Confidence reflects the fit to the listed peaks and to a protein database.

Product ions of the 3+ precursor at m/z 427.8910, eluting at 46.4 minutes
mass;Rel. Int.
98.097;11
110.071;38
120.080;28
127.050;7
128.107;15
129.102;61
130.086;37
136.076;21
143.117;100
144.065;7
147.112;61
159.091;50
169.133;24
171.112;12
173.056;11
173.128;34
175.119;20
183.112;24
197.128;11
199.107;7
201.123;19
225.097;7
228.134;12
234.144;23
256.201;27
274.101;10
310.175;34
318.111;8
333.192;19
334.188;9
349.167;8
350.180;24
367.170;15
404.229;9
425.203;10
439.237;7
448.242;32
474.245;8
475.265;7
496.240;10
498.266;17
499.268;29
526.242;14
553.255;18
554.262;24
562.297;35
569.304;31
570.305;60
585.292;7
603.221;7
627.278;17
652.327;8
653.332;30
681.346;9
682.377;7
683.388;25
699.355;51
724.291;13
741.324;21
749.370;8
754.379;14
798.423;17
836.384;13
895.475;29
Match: IGDTPVHSAAWK
Conf.: 99%
Monoisotopic mass: 1280.6513 Da | Mass error: -0.1 ppm | Share of listed intensity explained: 46% | Cleavages seen: 9 of 11 | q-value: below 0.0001 | From protein: Osteoclast-stimulating factor 1 (MEDL_43218, A0A8S3TJ56) | Protein positions: 140-151 | Species: Mytilus edulis | Residues whose order the peaks leave open: I1-G2, D3-T4
Labelled peaks: y1 = 147.112, y2 = 333.192, y3 = 404.229, y4 = 475.265, y5 = 562.297, y6 = 699.355, y6^2 = 350.180, y7 = 798.423, y8 = 895.475, y8^2 = 448.242, b2 = 171.112, y1-H2O = 129.102, y1-NH3 = 130.086, y6-H2O = 681.346, y8-H2O^2 = 439.237, a2 = 143.117, internal GDT = 274.101, internal PVH = 334.188, internal HSAA = 367.170, imm. H = 110.071, imm. W = 159.091

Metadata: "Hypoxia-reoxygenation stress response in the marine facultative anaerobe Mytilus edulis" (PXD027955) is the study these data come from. The sample analysed here came from Mytilus edulis. Peptides were produced with trypsin as the protease. Spectra were acquired on Q Exactive.